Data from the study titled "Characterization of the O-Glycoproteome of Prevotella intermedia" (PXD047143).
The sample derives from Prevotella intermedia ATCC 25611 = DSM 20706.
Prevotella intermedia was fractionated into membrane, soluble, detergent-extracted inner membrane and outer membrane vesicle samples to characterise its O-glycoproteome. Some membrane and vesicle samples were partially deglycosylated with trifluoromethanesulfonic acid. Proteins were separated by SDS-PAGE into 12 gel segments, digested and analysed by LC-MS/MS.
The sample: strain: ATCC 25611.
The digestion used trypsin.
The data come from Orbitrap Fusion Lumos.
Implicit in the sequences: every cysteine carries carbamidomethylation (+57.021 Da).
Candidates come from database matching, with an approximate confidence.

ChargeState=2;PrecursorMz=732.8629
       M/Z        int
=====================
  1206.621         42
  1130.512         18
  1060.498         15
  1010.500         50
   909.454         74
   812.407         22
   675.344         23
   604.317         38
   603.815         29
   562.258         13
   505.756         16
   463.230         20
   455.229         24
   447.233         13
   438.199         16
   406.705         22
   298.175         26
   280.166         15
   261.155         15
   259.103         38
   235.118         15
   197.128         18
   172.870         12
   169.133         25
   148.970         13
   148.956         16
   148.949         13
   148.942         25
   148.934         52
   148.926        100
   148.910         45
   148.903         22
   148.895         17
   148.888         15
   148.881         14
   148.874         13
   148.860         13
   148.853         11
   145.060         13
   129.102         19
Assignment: SGNPVTPHLDWNK
Assignment confidence: almost certain
Elemental formula: C65H97N19O20
Calculated monoisotopic mass: 1463.7157 Da
Bond coverage: 9 of 12
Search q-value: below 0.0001
Observed mass: 1463.711 Da
Order not shown by the fragments: S1-G2, P4-V5, N12-K13
Peak assignments:
mz,ion
129.10,y1-H2O
145.06,b2
169.13,PV-CO internal
197.13,PV internal
235.12,PH internal
259.10,b3
261.16,y2
280.17,PVT-H2O internal
298.18,PVT internal
406.71,y6++
438.20,b5-NH3
447.23,y3
463.23,PHLD internal
505.76,y8++
562.26,y4
603.82,y10++
604.32,y10++ 13C
675.34,y5
812.41,y6
909.45,y7
1010.50,y8
1206.62,y10